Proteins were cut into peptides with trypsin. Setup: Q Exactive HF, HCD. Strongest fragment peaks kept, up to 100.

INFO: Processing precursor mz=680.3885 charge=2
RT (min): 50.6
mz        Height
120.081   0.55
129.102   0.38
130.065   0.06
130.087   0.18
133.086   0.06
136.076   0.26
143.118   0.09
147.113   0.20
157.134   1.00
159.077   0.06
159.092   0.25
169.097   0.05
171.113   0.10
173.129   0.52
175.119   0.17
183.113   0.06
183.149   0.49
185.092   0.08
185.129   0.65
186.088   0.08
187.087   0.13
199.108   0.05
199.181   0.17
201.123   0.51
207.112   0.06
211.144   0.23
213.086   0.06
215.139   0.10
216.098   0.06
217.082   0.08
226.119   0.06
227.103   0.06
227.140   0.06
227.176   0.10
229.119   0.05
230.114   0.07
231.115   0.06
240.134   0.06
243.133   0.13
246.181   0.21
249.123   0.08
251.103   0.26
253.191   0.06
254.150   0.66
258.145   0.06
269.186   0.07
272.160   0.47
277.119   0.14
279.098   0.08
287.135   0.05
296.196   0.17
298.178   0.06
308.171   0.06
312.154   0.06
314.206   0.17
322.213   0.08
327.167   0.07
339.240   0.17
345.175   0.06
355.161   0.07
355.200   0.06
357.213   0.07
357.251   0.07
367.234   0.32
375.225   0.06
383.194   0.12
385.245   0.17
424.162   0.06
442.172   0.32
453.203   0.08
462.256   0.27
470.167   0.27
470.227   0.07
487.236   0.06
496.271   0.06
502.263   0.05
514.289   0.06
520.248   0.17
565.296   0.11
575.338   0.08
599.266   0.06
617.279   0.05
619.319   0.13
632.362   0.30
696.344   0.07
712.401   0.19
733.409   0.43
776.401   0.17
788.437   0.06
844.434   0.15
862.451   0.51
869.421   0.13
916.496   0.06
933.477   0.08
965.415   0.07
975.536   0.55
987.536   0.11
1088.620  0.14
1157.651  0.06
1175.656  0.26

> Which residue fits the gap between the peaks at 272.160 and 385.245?
A difference of 113.085 is observed; it matches leucine or isoleucine (L/I), residue mass 113.084.

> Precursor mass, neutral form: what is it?
Computed: 1358.762 Da. Method: (m/z − 1.00728) × 2.

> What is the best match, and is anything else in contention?
* ALSLLETGLSEVK 0.99

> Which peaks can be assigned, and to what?
y1 = 147.113; y2 = 246.181; y3 = 375.225; y4 = 462.256; y5 = 575.338; y6 = 632.362; y7 = 733.409; y8 = 862.451; y9 = 975.536; y10 = 1088.620; y11 = 1175.656; b2 = 185.129; b3 = 272.160; b4 = 385.245; y1-H2O = 129.102; y1-NH3 = 130.087; y3-H2O = 357.213; y6-NH3²⁺ = 308.171; y8-H2O = 844.434; y11-H2O = 1157.651; b3-H2O = 254.150; b4-H2O = 367.234; a2 = 157.134; a4 = 357.251; int(GL-CO) = 143.118; int(TG) = 159.077; int(GL) = 171.113; int(LS-CO) = 173.129; int(LS-H2O) = 183.113; int(LL-CO) = 199.181; int(LS) = 201.123; int(LE-CO) = 215.139; int(SE) = 217.082; int(LL) = 227.176; int(EV) = 229.119; int(GLS-H2O) = 240.134; int(LE) = 243.133; int(GLS) = 258.145; int(LSL-H2O) = 296.196; int(LSL) = 314.206

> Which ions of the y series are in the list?
y1, y2, y3, y4, y5, y6, y7, y8, y9, y10 and y11.

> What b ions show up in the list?
b2, b3 and b4.